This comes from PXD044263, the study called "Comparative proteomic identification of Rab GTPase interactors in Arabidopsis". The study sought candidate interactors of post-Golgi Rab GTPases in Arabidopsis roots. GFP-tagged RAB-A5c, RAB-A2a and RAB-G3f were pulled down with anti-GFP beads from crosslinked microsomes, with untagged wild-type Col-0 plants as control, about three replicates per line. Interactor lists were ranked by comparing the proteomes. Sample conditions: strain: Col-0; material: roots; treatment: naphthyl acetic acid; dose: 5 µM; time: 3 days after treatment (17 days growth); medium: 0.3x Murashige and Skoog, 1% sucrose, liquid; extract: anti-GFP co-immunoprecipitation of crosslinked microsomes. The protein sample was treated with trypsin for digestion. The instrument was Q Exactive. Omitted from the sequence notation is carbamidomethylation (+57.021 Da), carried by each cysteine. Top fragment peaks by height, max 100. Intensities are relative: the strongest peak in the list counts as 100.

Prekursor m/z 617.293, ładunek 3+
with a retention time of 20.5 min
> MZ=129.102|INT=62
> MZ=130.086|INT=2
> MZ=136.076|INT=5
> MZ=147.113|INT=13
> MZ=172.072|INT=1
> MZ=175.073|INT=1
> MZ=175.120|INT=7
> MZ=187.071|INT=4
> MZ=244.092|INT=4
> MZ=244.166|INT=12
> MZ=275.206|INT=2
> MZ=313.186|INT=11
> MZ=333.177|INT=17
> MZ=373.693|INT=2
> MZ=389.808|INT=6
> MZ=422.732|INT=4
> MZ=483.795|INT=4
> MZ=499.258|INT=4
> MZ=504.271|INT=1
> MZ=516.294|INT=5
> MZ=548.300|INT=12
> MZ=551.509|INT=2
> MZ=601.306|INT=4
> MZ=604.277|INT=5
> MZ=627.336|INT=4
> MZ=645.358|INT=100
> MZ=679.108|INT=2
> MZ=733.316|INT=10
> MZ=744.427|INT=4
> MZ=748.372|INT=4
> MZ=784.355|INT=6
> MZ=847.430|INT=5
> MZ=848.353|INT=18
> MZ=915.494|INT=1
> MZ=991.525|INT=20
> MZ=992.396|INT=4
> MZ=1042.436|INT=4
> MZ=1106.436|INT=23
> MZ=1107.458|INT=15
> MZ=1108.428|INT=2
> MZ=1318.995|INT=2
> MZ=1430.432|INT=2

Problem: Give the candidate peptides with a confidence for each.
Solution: KAM[Oxidation]EAGEDSGNVPSKGEK
Confidence: 99%

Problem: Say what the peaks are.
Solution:
y1: 147.113
y3: 333.177
y5: 548.300
y6: 645.358
y7: 744.427
y9: 915.494
b6: 604.277
b7: 733.316
b8: 848.353
b10: 992.396
b11: 1106.436
y1-H2O: 129.102
y1-NH3: 130.086
y6-H2O: 627.336
int. GN: 172.072
int. GE: 187.071
int. PSK: 313.186

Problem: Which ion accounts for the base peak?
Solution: Assignment for m/z 645.358: y6, i.e. the last 6 residues (PSKGEK), charge 1+.

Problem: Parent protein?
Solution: Ras-related protein RABA1d (RABA1D, Q9SN35), residues 181 to 198.